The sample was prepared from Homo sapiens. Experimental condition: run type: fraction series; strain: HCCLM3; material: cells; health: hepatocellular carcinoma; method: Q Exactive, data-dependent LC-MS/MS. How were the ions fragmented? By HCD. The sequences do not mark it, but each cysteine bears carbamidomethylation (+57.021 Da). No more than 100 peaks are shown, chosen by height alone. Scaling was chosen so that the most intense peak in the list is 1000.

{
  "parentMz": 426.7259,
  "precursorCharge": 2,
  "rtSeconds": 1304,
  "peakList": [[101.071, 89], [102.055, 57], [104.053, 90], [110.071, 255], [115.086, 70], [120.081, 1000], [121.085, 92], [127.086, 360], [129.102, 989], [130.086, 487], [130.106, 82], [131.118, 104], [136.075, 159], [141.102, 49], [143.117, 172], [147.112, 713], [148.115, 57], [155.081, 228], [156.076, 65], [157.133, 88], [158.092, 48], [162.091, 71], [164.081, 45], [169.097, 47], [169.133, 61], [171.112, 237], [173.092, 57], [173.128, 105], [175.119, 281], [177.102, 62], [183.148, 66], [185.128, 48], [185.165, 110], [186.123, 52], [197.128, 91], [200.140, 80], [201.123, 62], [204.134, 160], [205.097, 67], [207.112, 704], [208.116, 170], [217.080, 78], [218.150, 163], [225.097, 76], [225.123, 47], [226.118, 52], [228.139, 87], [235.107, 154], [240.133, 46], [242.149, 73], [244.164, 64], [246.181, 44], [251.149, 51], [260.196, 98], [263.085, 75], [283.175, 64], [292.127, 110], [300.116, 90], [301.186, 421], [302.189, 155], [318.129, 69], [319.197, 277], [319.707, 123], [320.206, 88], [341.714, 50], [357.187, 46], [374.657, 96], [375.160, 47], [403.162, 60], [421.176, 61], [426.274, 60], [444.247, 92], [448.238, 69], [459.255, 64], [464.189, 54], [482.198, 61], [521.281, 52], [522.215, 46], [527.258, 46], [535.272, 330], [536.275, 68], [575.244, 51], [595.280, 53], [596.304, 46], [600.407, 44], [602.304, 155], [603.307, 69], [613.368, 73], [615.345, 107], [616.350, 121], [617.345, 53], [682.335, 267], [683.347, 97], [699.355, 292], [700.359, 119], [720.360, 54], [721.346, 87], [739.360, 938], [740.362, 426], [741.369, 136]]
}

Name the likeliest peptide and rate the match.
IGFSETAK
Match probability: 0.99

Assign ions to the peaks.
102.055 -> E immonium, 120.081 -> F immonium, 121.085 -> F immonium iso1, 129.102 -> y1-H2O, 130.086 -> y1-NH3, 130.106 -> y1-H2O iso1, 143.117 -> a2, 147.112 -> y1, 148.115 -> y1 iso1, 171.112 -> b2, 200.140 -> y2-H2O, 201.123 -> y2-NH3, 218.150 -> y2, 292.127 -> GFS internal, 300.116 -> SET-H2O internal, 301.186 -> y3-H2O, 302.189 -> y3-H2O iso1, 318.129 -> SET internal, 319.197 -> y3, 448.238 -> y4, 535.272 -> y5, 536.275 -> y5 iso1, 682.335 -> y6, 721.346 -> y7-H2O, 739.360 -> y7, 740.362 -> y7 iso1, 741.369 -> y7 iso2

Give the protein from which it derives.
Vesicle-fusing ATPase (NSF, P46459), residues 574 to 581.

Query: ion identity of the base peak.
m/z 120.081 is identified as F immonium, representing the immonium ion of phenylalanine.

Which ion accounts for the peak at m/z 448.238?
m/z 448.238 is assigned as y4, that is, the last 4 residues (ETAK), charge 1+.